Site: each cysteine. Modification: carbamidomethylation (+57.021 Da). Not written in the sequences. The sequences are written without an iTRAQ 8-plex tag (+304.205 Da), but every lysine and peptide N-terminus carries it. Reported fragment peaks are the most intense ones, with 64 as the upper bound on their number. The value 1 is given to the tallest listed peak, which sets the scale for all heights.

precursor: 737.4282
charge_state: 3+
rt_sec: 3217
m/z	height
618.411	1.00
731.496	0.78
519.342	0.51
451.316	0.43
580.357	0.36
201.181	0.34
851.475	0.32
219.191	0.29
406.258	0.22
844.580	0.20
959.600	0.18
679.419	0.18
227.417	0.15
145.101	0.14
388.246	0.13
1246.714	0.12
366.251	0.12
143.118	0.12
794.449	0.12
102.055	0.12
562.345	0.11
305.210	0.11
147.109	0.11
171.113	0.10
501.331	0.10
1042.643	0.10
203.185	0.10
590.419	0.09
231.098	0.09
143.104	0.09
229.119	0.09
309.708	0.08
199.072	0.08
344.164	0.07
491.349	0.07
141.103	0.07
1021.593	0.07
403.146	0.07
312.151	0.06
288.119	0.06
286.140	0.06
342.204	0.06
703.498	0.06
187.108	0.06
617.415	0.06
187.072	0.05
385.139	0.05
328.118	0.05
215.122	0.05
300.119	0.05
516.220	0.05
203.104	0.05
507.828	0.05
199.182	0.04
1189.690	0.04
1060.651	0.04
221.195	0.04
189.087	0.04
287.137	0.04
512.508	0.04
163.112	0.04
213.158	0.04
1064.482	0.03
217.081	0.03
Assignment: TLVLLDTEGLGDVEK (confidence 99%)
Modifications: only the fixed ones
Molecular formula: C84[13C]14H168N22[15N]2O32
Explained intensity: 71%
Ion assignments:
- Imm-E, 102.055
- internal-GL-CO, 143.118
- internal-GL, 171.113
- internal-EG, 187.072
- internal-DT-CO, 189.087
- internal-DT-H2O, 199.072
- internal-LV, 213.158
- internal-DT, 217.081
- internal-LD, 229.119
- internal-TE, 231.098
- internal-LGD, 286.140
- internal-TEG, 288.119
- tag ion, 305.210
- internal-DTEG, 403.146
- b1, 406.258
- y1, 451.316
- a2, 491.349
- b2-H2O, 501.331
- b2, 519.342
- y2-H2O, 562.345
- y2, 580.357
- a3, 590.419
- b3, 618.411
- y3, 679.419
- a4, 703.498
- b4, 731.496
- y4, 794.449
- b5, 844.580
- y5, 851.475
- b6, 959.600
- y7, 1021.593
- b7-H2O, 1042.643
- b7, 1060.651
- b8, 1189.690
- b9, 1246.714

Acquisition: Species sampled: Capra hircus. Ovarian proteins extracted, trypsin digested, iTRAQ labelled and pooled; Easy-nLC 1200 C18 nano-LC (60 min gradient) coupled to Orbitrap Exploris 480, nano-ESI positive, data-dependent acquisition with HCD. Protein cleavage by trypsin.